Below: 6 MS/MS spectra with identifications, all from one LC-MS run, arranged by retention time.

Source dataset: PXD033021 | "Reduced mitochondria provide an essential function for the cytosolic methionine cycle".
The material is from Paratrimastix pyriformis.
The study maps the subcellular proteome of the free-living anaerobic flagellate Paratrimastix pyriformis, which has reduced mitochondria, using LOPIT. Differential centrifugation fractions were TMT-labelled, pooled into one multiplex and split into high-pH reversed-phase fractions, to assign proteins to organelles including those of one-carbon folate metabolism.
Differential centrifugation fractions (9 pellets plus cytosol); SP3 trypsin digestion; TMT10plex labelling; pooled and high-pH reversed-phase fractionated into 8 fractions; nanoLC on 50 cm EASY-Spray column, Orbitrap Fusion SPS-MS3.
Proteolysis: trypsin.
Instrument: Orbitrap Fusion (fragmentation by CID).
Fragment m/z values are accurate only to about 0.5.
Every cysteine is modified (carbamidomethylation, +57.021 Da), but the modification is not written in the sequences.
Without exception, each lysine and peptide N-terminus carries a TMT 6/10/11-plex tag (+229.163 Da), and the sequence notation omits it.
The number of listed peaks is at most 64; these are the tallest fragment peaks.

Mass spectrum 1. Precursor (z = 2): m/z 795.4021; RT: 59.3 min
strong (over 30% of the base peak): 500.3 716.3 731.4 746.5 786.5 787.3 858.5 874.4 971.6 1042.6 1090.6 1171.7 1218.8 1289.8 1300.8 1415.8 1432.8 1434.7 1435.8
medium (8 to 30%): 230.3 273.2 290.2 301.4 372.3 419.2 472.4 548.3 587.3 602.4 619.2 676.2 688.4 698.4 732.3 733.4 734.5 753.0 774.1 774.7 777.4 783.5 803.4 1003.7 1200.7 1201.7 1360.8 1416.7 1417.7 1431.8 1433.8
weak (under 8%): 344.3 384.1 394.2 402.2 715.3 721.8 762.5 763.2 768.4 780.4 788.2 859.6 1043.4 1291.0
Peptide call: AAQSEAALAEEDR - confident, 99%
Formula: C62[13C]4H109N18[15N]O26 | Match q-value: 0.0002 | Protein: Cilia- and flagella-associated protein 57 (PAPYR_6134, A0ABQ8UFZ9) | Residues: 485-497 | Neutral mass: 1588.790 Da
Matched peaks: b(12) (1415.8), p-H2O++ (786.5), y(12) (1289.8), b(7) (858.5), b(8) (971.6), b(5) (716.3), y(10) (1090.6), y(8) (874.4), b(11) (1300.8), b(3) (500.3), b(10) (1171.7), b(9) (1042.6), y(11) (1218.8), y(3) (419.2), b(1) (301.4), y(2) (290.2), b(2) (372.3), y(5) (619.2), b(4) (587.3), a(1) (273.2), y(9) (1003.7), b(12) isotope (1416.7), y(11)-H2O (1200.7), y(4) (548.3), a(3) (472.4), b(5)-H2O (698.4), y(11)-H2O isotope (1201.7), y(7) (803.4), y(5)-NH3 (602.4), a(5) (688.4), a(2) (344.3), b(7) isotope (859.6), y(6)-NH3 (715.3)

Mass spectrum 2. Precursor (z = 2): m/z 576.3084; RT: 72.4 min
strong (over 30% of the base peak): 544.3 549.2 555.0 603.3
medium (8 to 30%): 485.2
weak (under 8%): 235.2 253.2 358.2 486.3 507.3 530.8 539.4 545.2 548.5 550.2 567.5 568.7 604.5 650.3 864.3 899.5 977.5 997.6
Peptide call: GM[+15.9949]DPAFLR - probable, 95%
Formula: C48[13C]4H83N12[15N]O14S | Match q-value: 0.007 | Protein: 60S ribosomal protein L29 (PAPYR_9767, A0ABQ8UAC0) | Residues: 68-75 | Neutral mass: 1150.602 Da
Matched peaks: y(5) (603.3), b(3) (549.2), p-H2O++ (567.5), y(5) isotope (604.5), b(3) isotope (550.2), b(6) (864.3), b(7) (977.5)

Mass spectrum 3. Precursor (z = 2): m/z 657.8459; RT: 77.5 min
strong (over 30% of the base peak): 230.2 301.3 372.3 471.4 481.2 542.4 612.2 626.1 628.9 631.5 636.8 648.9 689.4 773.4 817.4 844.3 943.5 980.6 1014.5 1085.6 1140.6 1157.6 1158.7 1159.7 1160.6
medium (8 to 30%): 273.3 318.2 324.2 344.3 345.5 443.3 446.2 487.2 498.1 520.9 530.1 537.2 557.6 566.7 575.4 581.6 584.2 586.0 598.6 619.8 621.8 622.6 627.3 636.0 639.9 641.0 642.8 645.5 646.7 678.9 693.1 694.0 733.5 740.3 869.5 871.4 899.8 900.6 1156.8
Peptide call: AAVAFQYCR - confident, 99%
Formula: C56[13C]4H92N15[15N]O15S | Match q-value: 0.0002 | Protein: E3 ubiquitin-protein ligase HECTD1 (PAPYR_2937, A0ABQ8UNF3) | Residues: 131-139 | Neutral mass: 1313.677 Da
Matched peaks: b(6) (817.4), b(4) (542.4), y(6) (844.3), b(2) (372.3), y(8) (1014.5), y(7) (943.5), b(3) (471.4), p-H2O++ (648.9), b(1) (301.3), b(5) (689.4), b(7) (980.6), y(5) (773.4), b(8) (1140.6), y(2)-NH3 (318.2), a(3) (443.3), a(2) (344.3), a(1) (273.3)

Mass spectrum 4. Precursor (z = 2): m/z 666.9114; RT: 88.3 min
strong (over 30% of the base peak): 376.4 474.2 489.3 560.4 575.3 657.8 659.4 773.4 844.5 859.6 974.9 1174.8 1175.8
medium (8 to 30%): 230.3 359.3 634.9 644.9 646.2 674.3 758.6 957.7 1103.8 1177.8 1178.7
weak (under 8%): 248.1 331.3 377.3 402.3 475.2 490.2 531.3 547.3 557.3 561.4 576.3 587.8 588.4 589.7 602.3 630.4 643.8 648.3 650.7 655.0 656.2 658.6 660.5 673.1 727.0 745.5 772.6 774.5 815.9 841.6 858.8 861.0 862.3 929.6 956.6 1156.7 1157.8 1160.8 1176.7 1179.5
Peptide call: EDTVVALK - confident, 99%
Formula: C54[13C]8H107N11[15N]2O18 | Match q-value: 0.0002 | Protein: ABC transporter H family member 2 (PAPYR_9321, A0ABQ8UCT6) | Residues: 59-66 | Neutral mass: 1331.808 Da
Matched peaks: b(2) (474.2), y(6) (859.6), y(4) (659.4), y(3) (560.4), b(6) (844.5), p-H2O++ (657.8), y(1) (376.4), b(5) (773.4), b(3) (575.3), y(2) (489.3), b(7) (957.7), b(4) (674.3), y(5) (758.6), b(1) (359.3), a(1) (331.3), y(4) isotope (660.5), y(1) isotope (377.3), a(3) (547.3), b(3)-H2O (557.3), a(5) (745.5), b(5) isotope (774.5), y(7)-H2O (956.6), b(2) isotope (475.2), y(3) isotope (561.4), y(6)-H2O (841.6), y(2) isotope (490.2), a(7) (929.6), b(3) isotope (576.3)

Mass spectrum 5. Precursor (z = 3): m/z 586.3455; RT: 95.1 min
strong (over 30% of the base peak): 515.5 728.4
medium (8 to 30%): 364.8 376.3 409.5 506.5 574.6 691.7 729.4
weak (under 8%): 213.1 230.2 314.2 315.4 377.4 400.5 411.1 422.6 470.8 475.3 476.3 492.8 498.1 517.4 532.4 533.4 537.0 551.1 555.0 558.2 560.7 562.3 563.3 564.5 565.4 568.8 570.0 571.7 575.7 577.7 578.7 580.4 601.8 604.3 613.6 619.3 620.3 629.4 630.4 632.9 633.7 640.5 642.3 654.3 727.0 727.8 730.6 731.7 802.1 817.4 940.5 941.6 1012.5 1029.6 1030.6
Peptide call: GQTLVPDPTSGVK - confident, 99%
Formula: C72[13C]8H135N17[15N]2O24 | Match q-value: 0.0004 | Protein: Myb family protein (PAPYR_8036, A0ABQ8UIJ7) | Residues: 22-34 | Neutral mass: 1756.015 Da
Matched peaks: y(8)++ (515.5), b(5) (728.4), b(5) isotope (729.4), y(8)-H2O++ (506.5), b(12)++ (691.7), y(6)++ (409.5), y(1) (376.3), b(5)++ (364.8), b(4) (629.4), y(3) (532.4), y(8) (1029.6), b(7) (940.5), b(10)-H2O++ (604.3), y(2) (475.3), b(11)-H2O++ (632.9), b(7) isotope (941.6), y(4) (619.3), y(8) isotope (1030.6), y(1) isotope (377.4), b(9)++ (570.0), b(4) isotope (630.4), y(12)-H2O++ (727.0), y(3) isotope (533.4), y(2) isotope (476.3), y(4) isotope (620.3)

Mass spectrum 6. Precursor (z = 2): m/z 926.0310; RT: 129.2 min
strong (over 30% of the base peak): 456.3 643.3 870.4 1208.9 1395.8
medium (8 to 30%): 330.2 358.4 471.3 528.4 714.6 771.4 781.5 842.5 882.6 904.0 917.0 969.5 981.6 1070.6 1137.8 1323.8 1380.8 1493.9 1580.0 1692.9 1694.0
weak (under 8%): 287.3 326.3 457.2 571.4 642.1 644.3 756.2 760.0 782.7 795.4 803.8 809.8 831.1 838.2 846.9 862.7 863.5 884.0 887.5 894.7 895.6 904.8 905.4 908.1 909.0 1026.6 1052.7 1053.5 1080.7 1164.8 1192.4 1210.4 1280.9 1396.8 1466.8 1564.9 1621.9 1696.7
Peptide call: GALGDAGVVTPLDALPR - confident, 99%
Formula: C79[13C]4H140N21[15N]O25 | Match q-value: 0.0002 | Protein: Uncharacterized protein (PAPYR_9225, A0ABQ8UDK3) | Residues: 703-719 | Neutral mass: 1850.047 Da
Matched peaks: b(5) (643.3), y(12) (1208.9), y(4) (456.3), b(13) (1395.8), b(8) (870.4), b(10) (1070.6), b(9) (969.5), y(7) (781.5), p-H2O++ (917.0), y(8) (882.6), y(11) (1137.8), y(14) (1380.8), y(9) (981.6), b(7) (771.4), b(6) (714.6), b(15) (1580.0), b(3) (471.3), b(2) (358.4), y(15) (1493.9), a(8) (842.5), a(2) (330.2), y(13) (1323.8), b(4) (528.4), b(10)-H2O (1052.7), y(10) (1080.7), b(13) isotope (1396.8), y(5) (571.4), y(4) isotope (457.2), b(12) (1280.9), b(1) (287.3), b(5) isotope (644.3), y(16) (1564.9), b(14) (1466.8)